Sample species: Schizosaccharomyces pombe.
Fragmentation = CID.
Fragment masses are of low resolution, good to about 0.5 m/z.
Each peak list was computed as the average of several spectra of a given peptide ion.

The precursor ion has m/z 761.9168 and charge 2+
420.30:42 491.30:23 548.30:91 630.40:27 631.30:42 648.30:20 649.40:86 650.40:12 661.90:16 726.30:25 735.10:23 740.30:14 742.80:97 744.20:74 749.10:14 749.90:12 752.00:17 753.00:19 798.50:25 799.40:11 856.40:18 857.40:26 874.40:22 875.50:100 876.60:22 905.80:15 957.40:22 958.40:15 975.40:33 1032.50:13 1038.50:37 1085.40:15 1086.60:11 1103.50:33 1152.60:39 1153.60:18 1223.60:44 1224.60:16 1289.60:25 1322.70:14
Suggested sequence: SLVANYIITGAWSK (0.99)
Mods: none | Bonds covered: 10 of 13 | Organism: Schizosaccharomyces pombe
Matched peaks: 420.30 is y3 | 491.30 is y4 | 548.30 is y5 | 630.40 is b6-H2O | 631.30 is b6-NH3 or y6-H2O | 648.30 is b6 | 649.40 is y6 | 650.40 is y6 isotope | 661.90 is y12++ | 753.00 is prec-H2O++ | 856.40 is b8-H2O | 857.40 is b8-NH3 or y8-H2O | 874.40 is b8 | 875.50 is y8 | 876.60 is y8 isotope | 957.40 is b9-H2O | 958.40 is b9-H2O isotope | 975.40 is b9 | 1032.50 is b10 | 1038.50 is y9 | 1103.50 is b11 | 1152.60 is y10 | 1153.60 is y10 isotope | 1223.60 is y11 | 1224.60 is y11 isotope | 1289.60 is b12 | 1322.70 is y12